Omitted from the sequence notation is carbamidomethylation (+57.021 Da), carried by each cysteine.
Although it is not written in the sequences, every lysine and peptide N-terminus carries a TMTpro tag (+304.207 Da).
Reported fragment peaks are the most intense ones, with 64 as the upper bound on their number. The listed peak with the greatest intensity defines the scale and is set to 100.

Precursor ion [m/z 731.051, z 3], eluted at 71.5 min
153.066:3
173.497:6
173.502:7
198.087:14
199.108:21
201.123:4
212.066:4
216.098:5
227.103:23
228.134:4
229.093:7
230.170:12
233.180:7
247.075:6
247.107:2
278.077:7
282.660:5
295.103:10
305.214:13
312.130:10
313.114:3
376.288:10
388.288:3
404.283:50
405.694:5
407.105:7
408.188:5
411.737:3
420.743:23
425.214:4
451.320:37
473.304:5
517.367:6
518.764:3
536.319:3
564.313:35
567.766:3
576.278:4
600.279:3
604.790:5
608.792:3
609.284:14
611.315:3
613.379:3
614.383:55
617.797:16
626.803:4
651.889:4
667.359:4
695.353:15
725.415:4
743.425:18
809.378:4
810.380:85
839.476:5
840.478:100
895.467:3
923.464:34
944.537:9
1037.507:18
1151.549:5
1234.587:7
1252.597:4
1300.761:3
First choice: VCMDLNNTVPEYK, probability 99%
Mods: only the fixed ones | Elemental formula: C83[13C]14H157N19[15N]4O29S2 | Calculated monoisotopic mass: 2190.1310 Da | Taxon: Rattus norvegicus | Precursor neutral mass: 2190.131 Da | Stretches of unproven order: none
Fragment ions: internal-NT-H2O (198.087); internal-PE-CO (199.108); internal-TV (201.123); internal-NT (216.098); internal-PE (227.103); internal-LN (228.134); internal-NN (229.093); internal-MD (247.075); cleaved tag (305.214); a1 (376.288); b1 (404.283); internal-CMD (407.105); y4-H2O++ (411.737); y4++ (420.743); y1 (451.320); a2 (536.319); b2 (564.313); y2 (614.383); a3 (667.359); b3 (695.353); y3-H2O (725.415); y3 (743.425); b4 (810.380); y4 (840.478); a5 (895.467); b5 (923.464); b6 (1037.507); b7 (1151.549); b8-H2O (1234.587); b8 (1252.597)

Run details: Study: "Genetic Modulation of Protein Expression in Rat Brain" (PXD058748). Taxon: Rattus norvegicus. Sample details: material: whole brain. Proteolysis: trypsin. For these measurements the instrument was Orbitrap Fusion and fragmentation was done by HCD.